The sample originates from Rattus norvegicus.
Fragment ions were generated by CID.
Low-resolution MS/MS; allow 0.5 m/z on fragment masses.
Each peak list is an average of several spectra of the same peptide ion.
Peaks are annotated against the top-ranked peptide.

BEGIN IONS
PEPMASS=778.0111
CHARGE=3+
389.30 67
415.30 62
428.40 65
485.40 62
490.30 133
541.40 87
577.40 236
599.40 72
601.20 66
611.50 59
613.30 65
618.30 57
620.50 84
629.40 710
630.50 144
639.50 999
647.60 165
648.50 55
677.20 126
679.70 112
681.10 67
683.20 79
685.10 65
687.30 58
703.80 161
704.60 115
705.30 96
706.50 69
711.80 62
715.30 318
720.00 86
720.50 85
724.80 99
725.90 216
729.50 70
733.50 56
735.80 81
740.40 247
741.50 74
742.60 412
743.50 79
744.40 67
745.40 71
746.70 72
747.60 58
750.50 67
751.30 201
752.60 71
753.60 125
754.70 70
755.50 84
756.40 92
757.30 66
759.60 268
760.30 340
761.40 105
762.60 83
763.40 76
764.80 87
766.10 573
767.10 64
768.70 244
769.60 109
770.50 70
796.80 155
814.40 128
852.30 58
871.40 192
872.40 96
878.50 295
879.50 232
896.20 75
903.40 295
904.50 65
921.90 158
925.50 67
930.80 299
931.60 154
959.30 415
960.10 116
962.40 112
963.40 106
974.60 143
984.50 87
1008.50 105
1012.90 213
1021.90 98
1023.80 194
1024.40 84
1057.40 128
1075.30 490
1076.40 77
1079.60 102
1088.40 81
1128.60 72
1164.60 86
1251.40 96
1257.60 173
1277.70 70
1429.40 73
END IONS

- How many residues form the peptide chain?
  Number of residues: 21.

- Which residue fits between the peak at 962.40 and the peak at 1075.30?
  gap=112.90; residue=leucine or isoleucine (L/I); residue mass=113.08

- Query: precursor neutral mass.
  2331.011 Da, from (m/z − 1.00728) × 3.

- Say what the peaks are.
  389.30 = y(3) +VDR, 490.30 = y(4) +T, 577.40 = y(5) +S, 740.40 = y(6) +Y, 903.40 = y(7) +Y, 974.60 = y(8) +A, 1257.60 = y(10) +PW, 629.40 = y(10)(2+), 766.10 = y(12)(2+) +C(+57.02)I, 814.40 = y(13)(2+) +P, 618.30 = b(7), 705.30 = b(8) +S, 962.40 = b(10) +PC(+57.02), 1075.30 = b(11) +I, 679.70 = b(13)(2+) +PW, 715.30 = b(14)(2+) +A, 796.80 = b(15)(2+) +Y, 878.50 = b(16)(2+) +Y, 921.90 = b(17)(2+) +S, 1079.60 = b(20)(2+) +TVD, 687.30 = b(8)-H2O, 1057.40 = b(11)-H2O, 1012.90 = b(19)-H2O(2+), 741.50 = y(6) 13C, 904.50 = y(7) 13C, 1076.40 = b(11) 13C

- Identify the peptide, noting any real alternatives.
  SGAGTEDSPC(+57.02)IPWAYYSTVDR, probability 0.99

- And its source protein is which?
  Ceruloplasmin (Cp, P13635), residues 859 to 879.

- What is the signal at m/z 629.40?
  The ion y(10)(2+) gives the peak at m/z 629.40; it corresponds to the last 10 residues (PWAYYSTVDR), charge 2+.

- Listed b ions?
  b7, b8, b10, b11, b13, b14, b15, b16, b17 and b20.